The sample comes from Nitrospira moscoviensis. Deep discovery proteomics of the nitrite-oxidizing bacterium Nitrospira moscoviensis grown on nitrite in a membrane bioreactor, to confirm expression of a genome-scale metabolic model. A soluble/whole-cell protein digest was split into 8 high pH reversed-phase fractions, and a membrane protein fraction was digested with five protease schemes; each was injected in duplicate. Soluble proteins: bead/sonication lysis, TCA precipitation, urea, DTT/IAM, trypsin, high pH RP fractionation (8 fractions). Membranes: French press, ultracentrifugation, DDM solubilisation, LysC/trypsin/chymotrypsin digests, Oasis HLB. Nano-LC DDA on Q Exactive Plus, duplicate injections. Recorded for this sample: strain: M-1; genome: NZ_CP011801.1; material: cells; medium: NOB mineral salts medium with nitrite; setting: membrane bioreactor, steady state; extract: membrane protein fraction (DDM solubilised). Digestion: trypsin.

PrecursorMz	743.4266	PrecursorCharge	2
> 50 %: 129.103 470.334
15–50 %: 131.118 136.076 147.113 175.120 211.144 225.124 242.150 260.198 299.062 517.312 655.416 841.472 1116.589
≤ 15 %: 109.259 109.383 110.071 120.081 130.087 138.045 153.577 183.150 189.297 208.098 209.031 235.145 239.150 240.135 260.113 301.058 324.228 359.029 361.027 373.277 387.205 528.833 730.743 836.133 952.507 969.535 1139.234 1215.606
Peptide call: IQKFQADGQPLLK
Assignment confidence: almost certain
Modifications: none | Molecular formula: C68H112N18O19 | Calculated monoisotopic mass: 1484.8351 Da | Precursor error: +2.4 ppm | Matched intensity: 60% | Bonds covered: 9 of 12 | Protein match: Putative NHL repeat protein (NITMOv2_1342, A0A0K2G9Z7) | Residues the ladder does not order: I1-Q2, A6-D7, G8-Q9
Annotated peaks: F immonium 120.081, y1-H2O 129.103, y1-NH3 130.087, y1 147.113, internal PL-CO 183.150, internal PL 211.144, b2-NH3 225.124, b2 242.150, y2 260.198, internal PLL 324.228, y3 373.277, y4 470.334, b4 517.312, y6 655.416, y8 841.472, y9-NH3 952.507, y9 969.535, y10 1116.589